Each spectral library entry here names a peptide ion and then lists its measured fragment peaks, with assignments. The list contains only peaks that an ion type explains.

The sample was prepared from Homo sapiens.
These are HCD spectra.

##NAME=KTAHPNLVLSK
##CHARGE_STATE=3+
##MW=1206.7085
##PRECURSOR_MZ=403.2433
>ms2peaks
{110.072, 100%} = H immonium
{129.103, 96%} = y1-H2O
{130.087, 49%} = y1-NH3
{147.113, 42%} = y1
{181.109, 17%} = int(AH-CO)
{201.123, 9%} = int(LS)
{209.104, 32%} = int(AH)
{211.113, 6%} = b4-NH3²⁺
{212.103, 62%} = int(PN)
{213.158, 8%} = int(LV)
{216.135, 23%} = y2-H2O
{228.134, 6%} = int(NL)
{234.145, 74%} = y2
{292.141, 18%} = int(TAH-H2O)
{310.150, 44%} = int(TAH)
{316.661, 48%} = b6-NH3²⁺
{325.187, 61%} = int(PNL)
{327.203, 15%} = int(NLV)
{329.218, 6%} = y3-H2O
{347.230, 47%} = y3
{373.202, 32%} = b7-NH3²⁺
{377.230, 19%} = y7-NH3²⁺
{381.719, 26%} = b7²⁺
{385.744, 62%} = y7²⁺
{397.568, 18%} = parent-NH3³⁺
{410.254, 12%} = a4
{420.234, 10%} = b4-H2O
{421.220, 23%} = b4-NH3
{424.256, 28%} = int(PNLV)
{431.251, 12%} = b8²⁺
{438.246, 60%} = b4
{445.267, 11%} = y8-H2O²⁺
{446.300, 28%} = y4
{454.273, 31%} = y8²⁺
{537.339, 11%} = int(PNLVL)
{540.317, 35%} = y10²⁺
{559.383, 32%} = y5
{656.397, 13%} = y6-NH3
{673.425, 46%} = y6
{745.408, 17%} = b7-NH3
{762.424, 14%} = b7
{770.479, 81%} = y7
{844.465, 13%} = b8-NH3
{861.494, 16%} = b8
//
Estimated probability: 99%

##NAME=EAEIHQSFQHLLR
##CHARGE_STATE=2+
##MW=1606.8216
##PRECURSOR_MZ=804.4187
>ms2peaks
{102.055, 8%} = a1
{110.071, 60%} = H immonium
{175.119, 48%} = y1
{183.076, 9%} = b2-H2O
{201.087, 9%} = b2
{251.150, 8%} = int(IH)
{266.124, 22%} = int(HQ)
{288.202, 16%} = y2
{312.119, 16%} = b3-H2O
{330.129, 63%} = b3
{401.287, 8%} = y3
{538.346, 8%} = y4
{552.277, 8%} = a5
{562.260, 6%} = b5-H2O
{574.306, 4%} = y9-H2O²⁺
{580.274, 18%} = b5
{583.315, 73%} = y9²⁺
{639.855, 16%} = y10²⁺
{666.404, 8%} = y5
{695.379, 6%} = y11-H2O²⁺
{704.381, 9%} = y11²⁺
{708.333, 5%} = b6
{795.414, 74%} = parent-H2O²⁺
{813.471, 22%} = y6
{900.504, 90%} = y7
{1011.534, 7%} = y8-NH3
{1028.563, 100%} = y8
{1148.598, 6%} = y9-NH3
{1165.619, 81%} = y9
{1278.710, 7%} = y10
{1320.622, 5%} = b11
{1433.726, 5%} = b12
//
Estimated probability: 99%

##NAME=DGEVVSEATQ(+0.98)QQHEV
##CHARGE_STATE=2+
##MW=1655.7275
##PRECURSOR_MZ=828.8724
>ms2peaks
{171.149, 4%} = int(VV-CO)
{173.056, 16%} = b2
{187.071, 5%} = int(GE)
{199.144, 3%} = int(VV)
{229.118, 10%} = y2-H2O
{257.124, 3%} = int(QQ)
{267.108, 5%} = int(HE)
{274.103, 11%} = a3
{284.088, 8%} = b3-H2O
{286.139, 4%} = int(GEV)
{302.098, 100%} = b3
{373.172, 9%} = a4
{383.155, 5%} = b4-H2O
{384.188, 22%} = y3
{401.165, 36%} = b4
{494.235, 6%} = y4-H2O
{495.217, 5%} = y4-NH3
{500.235, 4%} = b5
{512.244, 5%} = y4
{622.293, 7%} = y5-H2O
{623.279, 6%} = y5-NH3
{640.307, 6%} = y5
{769.342, 5%} = y6
{870.398, 9%} = y7
{941.435, 10%} = y8
{1070.476, 7%} = y9
{1139.497, 8%} = y10-H2O
{1140.479, 4%} = y10-NH3
{1157.510, 35%} = y10
{1238.565, 5%} = y11-H2O
{1256.577, 15%} = y11
//
Estimated probability: 98%

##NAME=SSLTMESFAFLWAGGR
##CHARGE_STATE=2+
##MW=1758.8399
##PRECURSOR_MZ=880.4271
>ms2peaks
{120.081, 19%} = F immonium
{158.092, 7%} = y1-NH3
{159.092, 18%} = W immonium
{175.071, 12%} = b2
{175.119, 30%} = y1
{197.128, 7%} = int(LT-H2O)
{201.123, 10%} = int(SL)
{205.100, 10%} = int(TM-CO)
{215.139, 11%} = int(LT)
{233.095, 12%} = int(TM)
{261.158, 8%} = int(FL)
{270.145, 27%} = b3-H2O
{284.160, 10%} = int(SLT-H2O)
{288.155, 9%} = b3
{289.162, 20%} = y3
{302.170, 7%} = int(SLT)
{343.173, 7%} = y4-NH3
{360.200, 18%} = y4
{362.138, 8%} = int(TME)
{371.192, 37%} = b4-H2O
{389.203, 18%} = b4
{502.232, 7%} = b5-H2O
{529.250, 7%} = y5-NH3
{546.278, 44%} = y5
{631.270, 7%} = b6-H2O
{659.362, 32%} = y6
{806.430, 43%} = y7
{877.467, 55%} = y8
{1024.536, 48%} = y9
{1111.569, 100%} = y10
{1222.600, 7%} = y11-H2O
{1240.610, 87%} = y11
{1371.651, 67%} = y12
{1454.700, 7%} = y13-H2O
{1472.700, 42%} = y13
//
Estimated probability: 99%